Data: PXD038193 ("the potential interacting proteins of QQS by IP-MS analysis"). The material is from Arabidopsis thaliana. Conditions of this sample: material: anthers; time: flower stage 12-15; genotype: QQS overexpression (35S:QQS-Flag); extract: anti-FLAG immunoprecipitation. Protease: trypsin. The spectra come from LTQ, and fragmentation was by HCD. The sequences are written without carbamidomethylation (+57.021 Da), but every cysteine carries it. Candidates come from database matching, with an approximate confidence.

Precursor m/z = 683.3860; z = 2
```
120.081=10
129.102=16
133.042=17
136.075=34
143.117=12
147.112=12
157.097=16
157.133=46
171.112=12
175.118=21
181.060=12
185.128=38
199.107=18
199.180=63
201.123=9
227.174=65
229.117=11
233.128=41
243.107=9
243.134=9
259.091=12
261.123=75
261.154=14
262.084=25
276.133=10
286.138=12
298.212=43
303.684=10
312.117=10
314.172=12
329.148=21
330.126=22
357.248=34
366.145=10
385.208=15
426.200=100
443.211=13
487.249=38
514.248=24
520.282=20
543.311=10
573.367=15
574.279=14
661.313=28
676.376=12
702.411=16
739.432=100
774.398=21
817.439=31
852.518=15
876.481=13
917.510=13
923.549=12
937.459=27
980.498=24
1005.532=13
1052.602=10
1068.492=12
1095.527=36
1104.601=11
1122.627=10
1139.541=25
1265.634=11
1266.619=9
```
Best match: ALEEAIPVGEPLK - 0.99
Molecular formula: C62H104N14O20
Theoretical neutral mass: 1364.7551 Da
Precursor error: +1.7 ppm
Share of listed intensity explained: 26%
Backbone bonds with an ion: 8 of 12
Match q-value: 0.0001
Measured neutral mass: 1364.757 Da
Residues the ladder does not order: A1-L2, P7-V8, G9-E10, P11-L12
Ion assignments: 147.112 y1 +K; 357.248 y3 +PL; 543.311 y5 +GE; 739.432 y7 +PV; 852.518 y8 +I; 923.549 y9 +A; 1052.602 y10 +E; 185.128 b2 +AL; 314.172 b3 +E; 443.211 b4 +E; 514.248 b5 +A; 129.102 y1-H2O; 157.133 a2; 286.138 internal VGE; 312.117 internal EEA-H2O; 330.126 internal EEA
Probably mixed in: LLAMYLSSPENK (2+, m/z 683.36): 227.174 b2; 261.154 y2; 298.212 b3; 487.249 y4; 574.279 y5; 661.313 y6; 774.398 y7; 937.459 y8; 1068.492 y9; 1139.541 y10